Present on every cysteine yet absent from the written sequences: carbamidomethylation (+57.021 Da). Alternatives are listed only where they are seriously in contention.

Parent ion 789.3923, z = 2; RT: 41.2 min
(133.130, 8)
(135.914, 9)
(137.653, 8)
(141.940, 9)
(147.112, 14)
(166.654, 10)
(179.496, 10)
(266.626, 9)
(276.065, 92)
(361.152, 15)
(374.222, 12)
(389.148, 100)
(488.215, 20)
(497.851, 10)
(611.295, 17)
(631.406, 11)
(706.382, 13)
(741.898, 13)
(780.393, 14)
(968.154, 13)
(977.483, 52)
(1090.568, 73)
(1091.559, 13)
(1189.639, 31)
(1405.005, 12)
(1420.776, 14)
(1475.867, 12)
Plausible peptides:
1. CDLVICLSHLGYK | 0.90
Modifications: only the fixed ones; Chemical formula: C69H112N18O20S2; Calculated monoisotopic mass: 1576.7742 Da; Precursor error: -2.6 ppm; Bonds covered: 5 of 12; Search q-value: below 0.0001; Organism: Flavobacterium johnsoniae; Stretches of unproven order: C1-D2, C6-Y12
Annotation: 147.112 -> y1, 977.483 -> y8, 1090.568 -> y9, 1189.639 -> y10, 276.065 -> b2, 389.148 -> b3, 488.215 -> b4, 361.152 -> a3, 780.393 -> precursor-18(2+)

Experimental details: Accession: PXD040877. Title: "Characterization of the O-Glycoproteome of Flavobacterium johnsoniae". This sample is of Flavobacterium johnsoniae UW101 origin. Sample conditions: strain: UW101; extract: SDS-PAGE gel bands, trypsin digest. Proteolytic enzyme: trypsin. Measurements were performed with Orbitrap Fusion Lumos as the instrument.